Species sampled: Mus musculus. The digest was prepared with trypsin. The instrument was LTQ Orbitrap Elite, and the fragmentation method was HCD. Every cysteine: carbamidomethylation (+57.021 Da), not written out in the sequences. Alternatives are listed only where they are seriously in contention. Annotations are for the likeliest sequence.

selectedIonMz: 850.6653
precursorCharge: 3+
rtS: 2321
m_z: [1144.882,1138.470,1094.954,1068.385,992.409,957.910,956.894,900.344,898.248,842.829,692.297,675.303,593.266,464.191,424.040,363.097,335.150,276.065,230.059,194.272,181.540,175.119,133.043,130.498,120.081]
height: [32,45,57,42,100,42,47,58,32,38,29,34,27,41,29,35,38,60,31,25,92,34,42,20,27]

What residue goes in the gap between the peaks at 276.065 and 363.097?
The observed gap, 87.032, agrees with the residue mass of serine (S), 87.032.

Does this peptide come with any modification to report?
Yes, the peptide bears deamidation on N13.

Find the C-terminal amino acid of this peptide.
That is arginine (R).

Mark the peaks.
y1 +R 175.12, y2 +C 335.15, y3 +E 464.19, y5 +ID 692.30, y13(2+) 842.83, y14(2+) +D 900.34, y15(2+) +L 956.89, y16(2+) +A 992.41, b2 +CD 276.07, b3 +S 363.10, a1 133.04, immonium F 120.08

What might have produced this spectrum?
1) CDSGFALDSEERN[+0.9840]CTDIDECR	fairly high, 90%

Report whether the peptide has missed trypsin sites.
Missed after R12; count 1.

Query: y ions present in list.
y1, y2, y3, y5, y13, y14, y15 and y16.

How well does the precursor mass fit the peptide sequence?
The calculated m/z is 850.6653, so the error is 0.0 ppm.

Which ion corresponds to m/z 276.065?
The peak at m/z 276.065 is b2: the first 2 residues (CD), charge 1+.